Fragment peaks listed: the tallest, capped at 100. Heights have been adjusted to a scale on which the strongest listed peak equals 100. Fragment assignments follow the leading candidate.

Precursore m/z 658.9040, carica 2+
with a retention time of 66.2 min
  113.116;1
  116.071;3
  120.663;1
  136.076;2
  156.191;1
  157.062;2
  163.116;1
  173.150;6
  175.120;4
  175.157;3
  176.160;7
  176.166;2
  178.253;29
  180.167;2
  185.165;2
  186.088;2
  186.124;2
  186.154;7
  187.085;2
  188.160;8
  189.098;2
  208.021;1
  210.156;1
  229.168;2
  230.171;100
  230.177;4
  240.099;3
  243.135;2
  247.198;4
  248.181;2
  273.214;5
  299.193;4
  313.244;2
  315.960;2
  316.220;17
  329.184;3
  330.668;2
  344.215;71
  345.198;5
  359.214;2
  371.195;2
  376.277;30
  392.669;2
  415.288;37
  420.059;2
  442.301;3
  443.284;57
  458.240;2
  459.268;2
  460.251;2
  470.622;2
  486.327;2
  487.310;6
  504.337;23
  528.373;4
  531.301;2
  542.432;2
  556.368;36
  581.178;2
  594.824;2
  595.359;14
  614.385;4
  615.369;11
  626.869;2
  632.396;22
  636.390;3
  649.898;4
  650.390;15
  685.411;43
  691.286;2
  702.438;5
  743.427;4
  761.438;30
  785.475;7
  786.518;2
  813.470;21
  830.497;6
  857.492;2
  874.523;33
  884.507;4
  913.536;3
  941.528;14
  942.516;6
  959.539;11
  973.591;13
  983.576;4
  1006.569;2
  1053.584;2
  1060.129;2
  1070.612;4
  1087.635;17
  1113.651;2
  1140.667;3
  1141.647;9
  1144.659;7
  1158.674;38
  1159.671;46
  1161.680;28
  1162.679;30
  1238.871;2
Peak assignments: 376.277 y1 +K(+229.16), 504.337 y2 +Q, 632.396 y3 +Q, 761.438 y4 +E, 874.523 y5 +L, 973.591 y6 +V, 344.215 b1 +(+229.16)-N, 443.284 b2 +V, 556.368 b3 +L, 685.411 b4 +E, 813.470 b5 +Q, 941.528 b6 +Q, 486.327 y2-H2O, 487.310 y2-NH3, 614.385 y3-H2O, 615.369 y3-NH3, 743.427 y4-H2O, 857.492 y5-NH3, 316.220 a1, 415.288 a2, 528.373 a3, 785.475 a5, 913.536 a6, 649.898 precursor-H2O++, 650.390 precursor-NH3++, 243.135 int LE, 371.195 int LEQ, 230.171 tag ion
Peptide call: (+229.16)-NVLEQQK(+229.16) 99%
PTMs: a TMT 6/10/11-plex tag on the N-terminus and a TMT 6/10/11-plex tag on K7; Monoisotopic mass: 1315.7865 Da; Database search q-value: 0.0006; Protein match: Efflux transporter, RND family, MFP subunit (Dhaf_4678, B8FXS4); Position in protein: 202-208; Precursor neutral mass: 1315.793 Da

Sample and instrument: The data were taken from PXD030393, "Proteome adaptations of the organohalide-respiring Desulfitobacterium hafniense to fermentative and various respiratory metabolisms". Biological source: Desulfitobacterium hafniense DCB-2. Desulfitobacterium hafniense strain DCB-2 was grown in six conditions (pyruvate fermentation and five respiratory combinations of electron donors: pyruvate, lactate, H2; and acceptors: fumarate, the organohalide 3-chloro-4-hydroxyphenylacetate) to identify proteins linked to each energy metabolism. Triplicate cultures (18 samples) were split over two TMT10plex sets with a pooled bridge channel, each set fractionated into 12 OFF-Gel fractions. Conditions of this sample: strain: DCB-2; material: cells; extract: OFF-Gel peptide fraction; fraction: 06. Digestion protease: trypsin. Instrument and fragmentation method: Orbitrap Fusion Lumos, HCD.